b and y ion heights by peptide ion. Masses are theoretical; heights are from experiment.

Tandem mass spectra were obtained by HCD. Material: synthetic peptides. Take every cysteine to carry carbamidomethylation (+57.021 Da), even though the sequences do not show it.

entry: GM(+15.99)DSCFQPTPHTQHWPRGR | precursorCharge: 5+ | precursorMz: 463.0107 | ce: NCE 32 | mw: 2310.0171
m/z;abundance;Ion
130.085;12;y(3)^3+
175.119;19;y(1)
205.064;5;b(2)
232.140;4;y(2)
320.091;4;b(3)
392.204;29;y(9)^3+
407.123;10;b(4)
424.555;57;y(10)^3+
458.238;4;y(11)^3+
468.749;5;y(7)^2+
485.294;4;y(4)
490.588;5;y(12)^3+
519.273;40;y(8)^2+
567.154;25;b(5)
587.802;41;y(9)^2+
636.329;100;y(10)^2+
686.853;5;y(11)^2+
735.379;5;y(12)^2+
END

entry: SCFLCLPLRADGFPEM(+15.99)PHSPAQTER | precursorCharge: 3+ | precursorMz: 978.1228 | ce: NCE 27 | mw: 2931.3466
m/z;abundance;Ion
175.119;53;y(1)
248.070;38;b(2)
395.138;44;b(3)
463.228;22;y(8)^2+
508.222;20;b(4)
511.754;42;y(9)^2+
667.323;17;b(11)^2+
698.320;67;y(12)^2+
701.358;83;y(6)
788.390;67;y(7)
800.365;31;y(14)^2+
1022.501;100;y(9)
1072.989;24;b(18)^2+
1076.516;40;y(19)^2+
1213.073;41;y(21)^2+
1333.639;36;b(11)
1343.149;19;y(23)^2+
1537.729;44;b(13)
END

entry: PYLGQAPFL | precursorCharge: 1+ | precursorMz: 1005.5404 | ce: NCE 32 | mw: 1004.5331
m/z;abundance;Ion
261.123;100;b(2)
279.170;17;y(2)
374.207;59;b(3)
376.223;99;y(3)
431.229;29;b(4)
447.260;35;y(4)
559.287;61;b(5)
630.325;100;b(6)
727.377;7;b(7)
745.424;6;y(7)
874.446;8;b(8)
END

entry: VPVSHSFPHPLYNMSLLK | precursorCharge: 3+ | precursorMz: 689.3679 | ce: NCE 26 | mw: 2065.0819
m/z;abundance;Ion
147.113;24;y(1)
187.144;10;y(3)^2+
197.128;35;b(2)
260.197;12;y(2)
296.197;10;b(3)
383.229;8;b(4)
494.754;43;b(9)^2+
520.288;6;b(5)
539.802;100;y(9)^2+
543.280;3;b(10)^2+
599.822;7;b(11)^2+
607.320;7;b(6)
608.331;7;y(10)^2+
705.396;7;y(6)
730.392;5;y(12)^2+
738.375;8;b(13)^2+
754.388;15;b(7)
773.908;21;y(13)^2+
803.895;7;b(14)^2+
842.437;25;y(14)^2+
847.411;11;b(15)^2+
851.441;4;b(8)
868.460;30;y(7)
885.953;60;y(15)^2+
903.953;16;b(16)^2+
935.488;47;y(16)^2+
960.495;17;b(17)^2+
981.544;8;y(8)
984.014;23;y(17)^2+
988.500;36;b(9)
1078.597;56;y(9)
1312.708;9;y(11)
END

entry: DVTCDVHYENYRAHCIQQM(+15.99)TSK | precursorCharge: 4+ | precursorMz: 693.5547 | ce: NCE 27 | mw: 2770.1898
m/z;abundance;Ion
147.113;2;y(1)
215.103;11;b(2)
234.145;2;y(2)
316.150;2;b(3)
335.193;1;y(3)
414.171;1;b(7)^2+
476.181;1;b(4)
610.282;2;y(10)^2+
610.286;2;y(5)
640.930;1;b(15)^3+
688.332;1;y(11)^2+
694.648;6;y(16)^3+
721.311;1;b(17)^3+
727.670;5;y(17)^3+
738.345;3;y(6)
766.013;8;y(18)^3+
819.356;24;y(19)^3+
826.885;1;y(13)^2+
851.429;1;y(7)
853.039;100;y(20)^3+
891.406;3;y(14)^2+
972.938;8;y(15)^2+
1011.460;1;y(8)
1041.468;8;y(16)^2+
1091.002;1;y(17)^2+
1148.515;3;y(18)^2+
1148.519;3;y(9)
END